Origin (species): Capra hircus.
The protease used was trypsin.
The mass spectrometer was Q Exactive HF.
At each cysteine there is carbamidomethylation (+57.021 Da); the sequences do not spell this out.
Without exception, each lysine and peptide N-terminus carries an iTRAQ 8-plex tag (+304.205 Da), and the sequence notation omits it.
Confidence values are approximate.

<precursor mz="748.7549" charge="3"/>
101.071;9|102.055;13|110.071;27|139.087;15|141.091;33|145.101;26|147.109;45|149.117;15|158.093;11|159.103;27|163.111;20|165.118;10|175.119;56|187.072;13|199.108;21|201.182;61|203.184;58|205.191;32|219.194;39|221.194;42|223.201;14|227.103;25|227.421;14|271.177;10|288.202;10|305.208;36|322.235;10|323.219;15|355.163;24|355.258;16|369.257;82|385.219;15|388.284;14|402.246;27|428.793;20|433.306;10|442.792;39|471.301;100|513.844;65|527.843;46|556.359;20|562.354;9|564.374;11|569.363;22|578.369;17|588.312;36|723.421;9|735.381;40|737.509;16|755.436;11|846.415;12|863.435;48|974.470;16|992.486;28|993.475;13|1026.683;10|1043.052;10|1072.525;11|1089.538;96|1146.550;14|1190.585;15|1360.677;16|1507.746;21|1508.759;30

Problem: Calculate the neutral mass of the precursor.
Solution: Multiplying (m/z − 1.00728) by 3 gives a neutral mass of 2243.243 Da.

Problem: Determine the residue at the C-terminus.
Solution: Arginine, i.e. R.

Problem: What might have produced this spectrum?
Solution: KFGLTPEQFGENLR (prob. 99%)

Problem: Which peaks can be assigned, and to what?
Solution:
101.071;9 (imm. Q)|102.055;13 (imm. E)|110.071;27 (?)|139.087;15 (?)|141.091;33 (?)|145.101;26 (?)|147.109;45 (?)|149.117;15 (?)|158.093;11 (y1-NH3)|159.103;27 (?)|163.111;20 (?)|165.118;10 (?)|175.119;56 (y1)|187.072;13 (GE internal)|199.108;21 (TP internal)|201.182;61 (?)|203.184;58 (?)|205.191;32 (?)|219.194;39 (?)|221.194;42 (?)|223.201;14 (?)|227.103;25 (PE internal)|227.421;14 (?)|271.177;10 (y2-NH3)|288.202;10 (y2)|305.208;36 (?)|322.235;10 (?)|323.219;15 (?)|355.163;24 (?)|355.258;16 (?)|369.257;82 (b1++)|385.219;15 (y3-NH3)|388.284;14 (?)|402.246;27 (y3)|428.793;20 (?)|433.306;10 (?)|442.792;39 (b2++)|471.301;100 (b3++)|513.844;65 (?)|527.843;46 (b4++)|556.359;20 (?)|562.354;9 (?)|564.374;11 (?)|569.363;22 (b5-H2O++)|578.369;17 (b5++)|588.312;36 (y5)|723.421;9 (?)|735.381;40 (y6)|737.509;16 (b1)|755.436;11 (b8++)|846.415;12 (y7-NH3)|863.435;48 (y7)|974.470;16 (y8-H2O)|992.486;28 (y8)|993.475;13 (?)|1026.683;10 (?)|1043.052;10 (?)|1072.525;11 (y9-NH3)|1089.538;96 (y9)|1146.550;14 (?)|1190.585;15 (y10)|1360.677;16 (y12)|1507.746;21 (y13)|1508.759;30 (y13 13C)

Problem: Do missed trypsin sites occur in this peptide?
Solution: Yes, 1; the enzyme did not cut after K1.